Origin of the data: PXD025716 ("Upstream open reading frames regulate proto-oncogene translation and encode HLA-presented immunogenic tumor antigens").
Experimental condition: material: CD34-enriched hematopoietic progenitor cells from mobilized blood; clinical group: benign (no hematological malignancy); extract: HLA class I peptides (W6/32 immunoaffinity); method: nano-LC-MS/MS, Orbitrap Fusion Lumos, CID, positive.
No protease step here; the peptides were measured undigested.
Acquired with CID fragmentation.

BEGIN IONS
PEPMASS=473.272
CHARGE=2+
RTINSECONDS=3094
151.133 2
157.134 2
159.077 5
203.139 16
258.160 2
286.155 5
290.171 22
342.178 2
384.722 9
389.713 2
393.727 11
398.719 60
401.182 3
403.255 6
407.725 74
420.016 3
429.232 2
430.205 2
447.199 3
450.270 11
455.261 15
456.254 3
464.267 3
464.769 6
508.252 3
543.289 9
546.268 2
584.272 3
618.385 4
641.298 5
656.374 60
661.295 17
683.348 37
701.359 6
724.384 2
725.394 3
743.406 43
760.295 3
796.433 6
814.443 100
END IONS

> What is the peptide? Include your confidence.
ARSDLLSAI
Confidence: near certain
Close rivals: -

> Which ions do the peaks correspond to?
mz,ion
203.139,y(2)
290.171,y(3)
403.255,y(4)
430.205,b(4)
543.289,b(5)
656.374,b(6)
743.406,b(7)
814.443,b(8)
407.725,b(8)(2+)
725.394,b(7)-H2O
796.433,b(8)-H2O
398.719,b(8)-H2O(2+)
464.267,parent-H2O(2+)
159.077,int SA
429.232,int SDLL

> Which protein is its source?
Actin-binding protein WASF2 (WASF2, Q9Y6W5), residues 436 to 444.